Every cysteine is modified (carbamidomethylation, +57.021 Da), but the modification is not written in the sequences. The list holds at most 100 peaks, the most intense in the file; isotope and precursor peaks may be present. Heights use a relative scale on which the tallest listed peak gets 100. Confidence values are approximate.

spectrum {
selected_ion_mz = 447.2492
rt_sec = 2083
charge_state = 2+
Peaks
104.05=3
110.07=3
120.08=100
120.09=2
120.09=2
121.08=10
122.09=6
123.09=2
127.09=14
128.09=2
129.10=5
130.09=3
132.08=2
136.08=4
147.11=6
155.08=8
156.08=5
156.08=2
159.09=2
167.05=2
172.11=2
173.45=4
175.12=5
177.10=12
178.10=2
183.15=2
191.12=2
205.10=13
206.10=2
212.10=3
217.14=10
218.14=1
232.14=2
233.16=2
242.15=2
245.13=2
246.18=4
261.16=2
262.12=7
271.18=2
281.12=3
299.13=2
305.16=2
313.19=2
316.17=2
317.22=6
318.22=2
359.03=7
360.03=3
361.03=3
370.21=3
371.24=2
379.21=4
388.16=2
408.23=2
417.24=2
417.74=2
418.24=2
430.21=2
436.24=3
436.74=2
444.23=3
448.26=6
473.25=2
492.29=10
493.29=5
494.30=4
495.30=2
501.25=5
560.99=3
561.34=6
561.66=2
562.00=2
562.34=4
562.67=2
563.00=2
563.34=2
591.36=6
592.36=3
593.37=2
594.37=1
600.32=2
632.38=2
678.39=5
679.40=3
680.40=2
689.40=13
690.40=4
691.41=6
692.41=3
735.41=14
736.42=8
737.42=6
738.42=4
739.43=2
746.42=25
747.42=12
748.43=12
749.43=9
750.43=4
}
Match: FGGALMAVK (confidence 99%)
Calculated mass: 892.4841 Da
Matched intensity: 48%
Species: Escherichia coli
Neutral mass: 892.484 Da
Stretches of unproven order: L5-M6
Matched peaks:
y1	147.11
y2	246.18
y3	317.22
y5	561.34
y6	632.38
y7	689.40
y8	746.42
b2	205.10
b3	262.12
y1-H2O	129.10
y1-NH3	130.09
a2	177.10
internal LM-CO	217.14
internal GAL	242.15
internal LM	245.13
internal ALM	316.17
M immonium	104.05
F immonium	120.08
F immonium M+1	121.08
a2 M+1	178.10
b2 M+1	206.10
internal LM-CO M+1	218.14
y3 M+1	318.22
y7 M+1	690.40
y8 M+1	747.42

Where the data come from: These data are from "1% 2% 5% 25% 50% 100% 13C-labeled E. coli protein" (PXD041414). The specimen is from Escherichia coli. Sample details: material: cells; medium: M9 minimal medium with glucose; extract: TCA-acetone protein extract, FASP tryptic digest; treatment: 13C-glucose labelling; dose: 5% 13C atom abundance. Digestion protease: trypsin. Fragmentation was carried out by HCD, with Orbitrap Fusion as the instrument.